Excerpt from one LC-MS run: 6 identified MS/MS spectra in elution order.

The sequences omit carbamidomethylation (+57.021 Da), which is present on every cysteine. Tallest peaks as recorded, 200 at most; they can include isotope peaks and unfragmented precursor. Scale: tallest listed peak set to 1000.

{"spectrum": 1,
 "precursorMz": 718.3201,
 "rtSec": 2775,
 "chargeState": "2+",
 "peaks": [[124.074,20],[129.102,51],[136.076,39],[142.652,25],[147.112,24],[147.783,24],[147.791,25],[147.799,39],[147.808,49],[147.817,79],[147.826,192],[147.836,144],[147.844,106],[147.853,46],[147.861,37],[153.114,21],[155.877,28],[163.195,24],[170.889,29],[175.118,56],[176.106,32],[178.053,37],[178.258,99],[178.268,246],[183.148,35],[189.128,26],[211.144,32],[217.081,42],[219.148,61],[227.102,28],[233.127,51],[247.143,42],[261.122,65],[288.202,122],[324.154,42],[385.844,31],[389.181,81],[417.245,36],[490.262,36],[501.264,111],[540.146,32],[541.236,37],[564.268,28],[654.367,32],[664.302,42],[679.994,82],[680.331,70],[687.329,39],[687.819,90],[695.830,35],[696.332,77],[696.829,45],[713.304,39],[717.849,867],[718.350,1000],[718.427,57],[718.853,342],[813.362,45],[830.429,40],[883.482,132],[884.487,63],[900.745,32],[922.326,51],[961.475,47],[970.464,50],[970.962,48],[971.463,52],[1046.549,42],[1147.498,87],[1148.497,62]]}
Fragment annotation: {"175.118": "y1", "288.202": "y2", "830.429": "y8", "961.475": "y9", "217.081": "b2"}
Best candidate: SEEEMAEEAAALR
Assignment confidence: fairly high, 90%
Calculated monoisotopic mass: 1434.6297 Da
Order taken from the database: S1-E2, A6-A11

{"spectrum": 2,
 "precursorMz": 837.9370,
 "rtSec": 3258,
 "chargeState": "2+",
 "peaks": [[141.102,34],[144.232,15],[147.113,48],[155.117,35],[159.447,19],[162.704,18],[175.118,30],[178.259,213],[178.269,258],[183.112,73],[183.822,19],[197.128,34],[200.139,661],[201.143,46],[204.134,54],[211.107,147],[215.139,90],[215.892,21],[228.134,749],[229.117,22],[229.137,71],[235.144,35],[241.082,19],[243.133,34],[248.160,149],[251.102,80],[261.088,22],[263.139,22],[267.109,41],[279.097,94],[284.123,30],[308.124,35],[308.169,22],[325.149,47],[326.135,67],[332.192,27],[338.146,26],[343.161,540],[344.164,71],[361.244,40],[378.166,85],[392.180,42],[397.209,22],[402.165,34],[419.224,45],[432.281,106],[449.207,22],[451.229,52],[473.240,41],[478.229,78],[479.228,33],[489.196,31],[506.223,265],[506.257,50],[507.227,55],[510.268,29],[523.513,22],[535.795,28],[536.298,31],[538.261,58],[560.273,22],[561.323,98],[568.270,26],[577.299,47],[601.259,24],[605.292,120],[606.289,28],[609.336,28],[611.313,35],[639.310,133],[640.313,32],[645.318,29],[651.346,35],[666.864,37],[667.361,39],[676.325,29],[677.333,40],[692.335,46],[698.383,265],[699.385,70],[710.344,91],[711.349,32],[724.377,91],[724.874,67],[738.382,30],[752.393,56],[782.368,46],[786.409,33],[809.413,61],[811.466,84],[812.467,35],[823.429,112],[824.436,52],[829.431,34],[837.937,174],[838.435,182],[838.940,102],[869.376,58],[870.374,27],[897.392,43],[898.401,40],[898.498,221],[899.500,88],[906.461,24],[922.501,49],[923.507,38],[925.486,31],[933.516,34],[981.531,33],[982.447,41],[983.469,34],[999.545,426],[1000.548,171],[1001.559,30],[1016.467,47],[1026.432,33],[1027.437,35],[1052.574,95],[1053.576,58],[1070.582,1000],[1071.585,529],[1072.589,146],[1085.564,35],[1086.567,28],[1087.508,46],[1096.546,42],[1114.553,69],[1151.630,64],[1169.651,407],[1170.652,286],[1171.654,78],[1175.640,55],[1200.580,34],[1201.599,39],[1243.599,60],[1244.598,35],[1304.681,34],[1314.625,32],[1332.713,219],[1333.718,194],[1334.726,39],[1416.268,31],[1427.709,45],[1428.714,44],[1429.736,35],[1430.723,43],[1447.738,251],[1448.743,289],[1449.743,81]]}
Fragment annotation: {"147.113": "y1", "248.160": "y2", "361.244": "y3", "432.281": "y4", "561.323": "y5", "698.383": "y6", "811.466": "y7", "898.498": "y8", "999.545": "y9", "1070.582": "y10", "535.795": "y10²⁺", "1169.651": "y11", "1332.713": "y12", "666.864": "y12²⁺", "1447.738": "y13", "724.377": "y13²⁺", "228.134": "b2", "343.161": "b3", "506.223": "b4", "605.292": "b5", "676.325": "b6", "1114.553": "b10", "1243.599": "b11", "1314.625": "b12", "1427.709": "b13", "981.531": "y9-H2O", "1052.574": "y10-H2O", "1151.630": "y11-H2O", "1429.736": "y13-H2O", "1430.723": "y13-NH3", "211.107": "b2-NH3", "325.149": "b3-H2O", "326.135": "b3-NH3", "489.196": "b4-NH3", "1096.546": "b10-H2O", "200.139": "a2", "478.229": "a4", "577.299": "a5", "829.431": "p-NH3²⁺", "837.937": "p²⁺", "197.128": "int. IT-H2O", "215.139": "int. IT", "229.117": "int. LD", "235.144": "int. YV-CO", "251.102": "int. DY-CO", "263.139": "int. YV", "267.109": "int. HE", "279.097": "int. DY", "338.146": "int. HEA", "378.166": "int. DYV", "392.180": "int. LDY", "451.229": "int. IHEA", "201.143": "a2 isotope", "229.137": "b2 isotope", "344.164": "b3 isotope", "479.228": "a4 isotope", "507.227": "b4 isotope", "536.298": "y10²⁺ isotope", "667.361": "y12²⁺ isotope", "699.385": "y6 isotope", "724.874": "y13²⁺ isotope", "812.467": "y7 isotope", "838.435": "p²⁺ isotope", "838.940": "p²⁺ 2nd isotope", "899.500": "y8 isotope", "1000.548": "y9 isotope", "1001.559": "y9 2nd isotope", "1053.576": "y10-H2O isotope", "1071.585": "y10 isotope", "1072.589": "y10 2nd isotope", "1170.652": "y11 isotope", "1171.654": "y11 2nd isotope", "1244.598": "b11 isotope", "1333.718": "y12 isotope", "1334.726": "y12 2nd isotope", "1428.714": "b13 isotope", "1448.743": "y13 isotope", "1449.743": "y13 2nd isotope"}
Best candidate: NLDYVATSIHEAITK
Assignment confidence: high, 99%
Calculated monoisotopic mass: 1673.8625 Da
Order taken from the database: N1-L2
Further peaks fit a co-eluting peptide: EIETYHNLLEGGQEDFESSGAGK (3+), giving y2 204.134, b2 243.133, y4 332.192, y5 419.224, y6 506.257, y8 782.368, y9 897.392, y10 1026.432

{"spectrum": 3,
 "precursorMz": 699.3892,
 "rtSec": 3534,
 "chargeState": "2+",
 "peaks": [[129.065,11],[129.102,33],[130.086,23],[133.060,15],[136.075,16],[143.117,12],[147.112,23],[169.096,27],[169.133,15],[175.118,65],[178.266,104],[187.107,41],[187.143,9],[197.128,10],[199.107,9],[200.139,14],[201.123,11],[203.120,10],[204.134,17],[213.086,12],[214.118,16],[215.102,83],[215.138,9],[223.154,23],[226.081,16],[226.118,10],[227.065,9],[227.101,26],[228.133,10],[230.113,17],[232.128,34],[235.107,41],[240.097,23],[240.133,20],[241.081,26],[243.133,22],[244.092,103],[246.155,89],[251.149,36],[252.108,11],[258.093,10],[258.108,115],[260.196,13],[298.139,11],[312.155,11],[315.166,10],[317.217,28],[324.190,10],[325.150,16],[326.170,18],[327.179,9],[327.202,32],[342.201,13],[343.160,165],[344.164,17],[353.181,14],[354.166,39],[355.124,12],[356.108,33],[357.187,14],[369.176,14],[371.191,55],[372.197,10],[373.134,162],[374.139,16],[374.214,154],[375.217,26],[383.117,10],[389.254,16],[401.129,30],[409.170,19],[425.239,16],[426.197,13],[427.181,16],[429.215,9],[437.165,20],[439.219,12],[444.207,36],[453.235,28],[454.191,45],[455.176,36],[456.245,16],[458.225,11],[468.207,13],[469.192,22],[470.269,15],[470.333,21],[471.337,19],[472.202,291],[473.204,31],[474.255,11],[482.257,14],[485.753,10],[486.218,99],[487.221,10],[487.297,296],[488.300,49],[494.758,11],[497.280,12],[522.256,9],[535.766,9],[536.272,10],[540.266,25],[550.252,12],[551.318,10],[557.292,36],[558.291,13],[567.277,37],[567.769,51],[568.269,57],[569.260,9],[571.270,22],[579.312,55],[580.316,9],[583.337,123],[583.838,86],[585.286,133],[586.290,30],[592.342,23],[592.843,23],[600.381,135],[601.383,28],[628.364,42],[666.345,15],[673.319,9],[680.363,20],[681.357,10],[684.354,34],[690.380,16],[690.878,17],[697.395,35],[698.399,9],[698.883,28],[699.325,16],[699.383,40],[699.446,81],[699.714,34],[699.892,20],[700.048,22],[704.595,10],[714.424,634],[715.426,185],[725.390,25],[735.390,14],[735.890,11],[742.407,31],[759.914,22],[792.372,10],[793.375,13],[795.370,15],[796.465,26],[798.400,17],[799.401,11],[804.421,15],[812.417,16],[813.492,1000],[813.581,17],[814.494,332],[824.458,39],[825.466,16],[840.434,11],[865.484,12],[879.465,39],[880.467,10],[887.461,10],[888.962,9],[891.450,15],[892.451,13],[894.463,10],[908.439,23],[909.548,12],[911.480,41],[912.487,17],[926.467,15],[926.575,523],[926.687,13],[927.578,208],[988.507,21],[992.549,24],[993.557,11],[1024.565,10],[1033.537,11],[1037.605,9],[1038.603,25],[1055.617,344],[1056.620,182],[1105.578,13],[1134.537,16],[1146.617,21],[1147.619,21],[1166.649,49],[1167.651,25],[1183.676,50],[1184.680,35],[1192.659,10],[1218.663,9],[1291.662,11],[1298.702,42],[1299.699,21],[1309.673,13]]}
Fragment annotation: {"175.118": "y1", "246.155": "y2", "374.214": "y3", "487.297": "y4", "600.381": "y5", "714.424": "y6", "813.492": "y7", "926.575": "y8", "1055.617": "y9", "1183.676": "y10", "592.342": "y10²⁺", "1298.702": "y11", "215.102": "b2", "343.160": "b3", "472.202": "b4", "585.286": "b5", "684.354": "b6", "798.400": "b7", "911.480": "b8", "1024.565": "b9", "357.187": "y3-NH3", "470.269": "y4-NH3", "697.395": "y6-NH3", "796.465": "y7-NH3", "909.548": "y8-NH3", "1037.605": "y9-H2O", "1166.649": "y10-NH3", "583.337": "y10-H2O²⁺", "325.150": "b3-H2O", "454.191": "b4-H2O", "455.176": "b4-NH3", "567.277": "b5-H2O", "666.345": "b6-H2O", "187.107": "a2", "315.166": "a3", "444.207": "a4", "557.292": "a5", "690.380": "p-H2O²⁺", "690.878": "p-NH3²⁺", "200.139": "int. NI-CO", "214.118": "int. VN", "215.138": "int. EI-CO", "228.133": "int. NI", "230.113": "int. QE-CO", "240.097": "int. QE-H2O", "243.133": "int. EI", "244.092": "int. DQ", "258.108": "int. QE", "324.190": "int. EIV-H2O", "327.202": "int. IVN", "342.201": "int. EIV", "353.181": "int. QEI-H2O", "355.124": "int. DQE-H2O", "371.191": "int. QEI", "373.134": "int. DQE", "456.245": "int. EIVN", "486.218": "int. DQEI", "344.164": "b3 isotope", "372.197": "int. QEI isotope", "374.139": "int. DQE isotope", "375.217": "y3 isotope", "473.204": "b4 isotope", "487.221": "int. DQEI isotope", "488.300": "y4 isotope", "558.291": "a5 isotope", "583.838": "y10-H2O²⁺ isotope", "586.290": "b5 isotope", "592.843": "y10²⁺ isotope", "601.383": "y5 isotope", "698.399": "y6-NH3 isotope", "715.426": "y6 isotope", "799.401": "b7 isotope", "814.494": "y7 isotope", "912.487": "b8 isotope", "927.578": "y8 isotope", "1056.620": "y9 isotope", "1167.651": "y10-NH3 isotope", "1184.680": "y10 isotope", "1299.699": "y11 isotope"}
Best candidate: VDQEIVNIIQAR
Assignment confidence: high, 99%
Calculated monoisotopic mass: 1396.7674 Da
Order taken from the database: none

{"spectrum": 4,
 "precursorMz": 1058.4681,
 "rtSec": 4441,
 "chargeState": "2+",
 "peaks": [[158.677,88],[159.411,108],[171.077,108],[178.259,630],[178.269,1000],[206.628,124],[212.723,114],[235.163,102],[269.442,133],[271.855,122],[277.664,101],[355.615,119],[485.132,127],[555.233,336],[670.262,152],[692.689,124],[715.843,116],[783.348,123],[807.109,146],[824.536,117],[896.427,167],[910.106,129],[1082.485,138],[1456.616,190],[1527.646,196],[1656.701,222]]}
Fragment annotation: {"555.233": "y4", "670.262": "y5", "783.348": "y6", "896.427": "y7", "1082.485": "y9", "1456.616": "y12", "1527.646": "y13", "1656.701": "y14", "171.077": "b2-H2O"}
Best candidate: TSSLAEAENMADLIDGYCR
Assignment confidence: fairly high, 90%
Calculated monoisotopic mass: 2114.9249 Da
Order taken from the database: T1-A5, E8-M10, A11-D12, G16-R19

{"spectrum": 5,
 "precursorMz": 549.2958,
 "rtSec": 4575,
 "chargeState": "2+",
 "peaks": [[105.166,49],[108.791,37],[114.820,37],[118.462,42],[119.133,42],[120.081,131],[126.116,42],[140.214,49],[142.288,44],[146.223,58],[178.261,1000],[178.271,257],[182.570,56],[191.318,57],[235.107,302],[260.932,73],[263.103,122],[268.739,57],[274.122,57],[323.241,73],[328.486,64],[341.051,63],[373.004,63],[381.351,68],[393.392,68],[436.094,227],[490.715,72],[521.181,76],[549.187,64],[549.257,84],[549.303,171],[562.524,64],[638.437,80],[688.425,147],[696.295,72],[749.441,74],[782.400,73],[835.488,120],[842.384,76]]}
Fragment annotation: {"688.425": "y6", "835.488": "y7", "263.103": "b2", "235.107": "a2", "120.081": "Imm-F"}
Best candidate: DFFSVIIEK
Assignment confidence: fairly high, 90%
Calculated monoisotopic mass: 1096.5805 Da
Order taken from the database: D1-F2, S4-K9

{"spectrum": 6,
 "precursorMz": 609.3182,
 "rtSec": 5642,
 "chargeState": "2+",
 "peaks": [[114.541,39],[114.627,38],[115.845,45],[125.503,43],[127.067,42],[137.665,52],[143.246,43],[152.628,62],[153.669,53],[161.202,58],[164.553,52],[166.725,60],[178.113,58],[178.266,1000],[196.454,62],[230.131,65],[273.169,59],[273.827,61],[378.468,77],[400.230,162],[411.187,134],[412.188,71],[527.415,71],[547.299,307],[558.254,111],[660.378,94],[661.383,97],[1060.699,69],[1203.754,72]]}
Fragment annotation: {"400.230": "y4", "547.299": "y5", "660.378": "y6", "411.187": "b4", "558.254": "b5", "412.188": "b4 isotope"}
Best candidate: (pyro)-QALDFIFAPGR
Assignment confidence: fairly high, 90%
Calculated monoisotopic mass: 1216.6241 Da
Order taken from the database: Q1-D4, A8-R11

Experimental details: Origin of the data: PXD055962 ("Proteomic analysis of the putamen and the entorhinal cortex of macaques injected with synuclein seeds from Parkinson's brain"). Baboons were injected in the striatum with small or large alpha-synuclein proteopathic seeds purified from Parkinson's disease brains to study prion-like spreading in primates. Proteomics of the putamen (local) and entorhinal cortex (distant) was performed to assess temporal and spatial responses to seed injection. Recorded for this sample: organism: Papio (baboon). Digestion of the proteins employed trypsin. These are HCD spectra acquired on Orbitrap Fusion Lumos.